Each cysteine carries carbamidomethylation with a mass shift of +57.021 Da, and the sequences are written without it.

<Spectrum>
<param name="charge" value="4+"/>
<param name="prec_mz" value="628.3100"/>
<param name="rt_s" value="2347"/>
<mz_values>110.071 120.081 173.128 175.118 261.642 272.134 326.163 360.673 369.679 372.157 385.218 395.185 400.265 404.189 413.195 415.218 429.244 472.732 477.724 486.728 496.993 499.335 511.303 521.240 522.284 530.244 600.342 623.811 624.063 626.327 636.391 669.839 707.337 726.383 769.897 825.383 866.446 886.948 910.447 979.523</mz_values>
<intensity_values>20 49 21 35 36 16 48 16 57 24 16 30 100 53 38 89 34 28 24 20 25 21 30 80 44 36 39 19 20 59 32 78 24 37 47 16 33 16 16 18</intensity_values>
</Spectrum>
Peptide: RDLHESSFSLSGSQIDDHVPKR
P(correct): 90%
Not ruled out: none in contention
Theoretical neutral mass: 2509.2310 Da
Precursor error: -8.0 ppm
Intensity explained: 72%
Bonds covered: 16 of 21
Order not shown by the fragments: R1-D2, G12-Q14, P20-K21
Peak annotations: 175.118 -> y1 | 400.265 -> y3 | 499.335 -> y4 | 636.391 -> y5 | 866.446 -> y7 | 979.523 -> y8 | 626.327 -> y11++ | 669.839 -> y12++ | 726.383 -> y13++ | 769.897 -> y14++ | 886.948 -> y16++ | 272.134 -> b2 | 385.218 -> b3 | 261.642 -> b4++ | 326.163 -> b5++ | 369.679 -> b6++ | 825.383 -> b7 | 413.195 -> b7++ | 486.728 -> b8++ | 530.244 -> b9++ | 360.673 -> b6-H2O++ | 404.189 -> b7-H2O++ | 477.724 -> b8-H2O++ | 521.240 -> b9-H2O++ | 623.811 -> precursor-H2O++++ | 624.063 -> precursor-NH3++++ | 110.071 -> H immonium | 120.081 -> F immonium

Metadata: The sample is from Homo sapiens. Fragmented using HCD.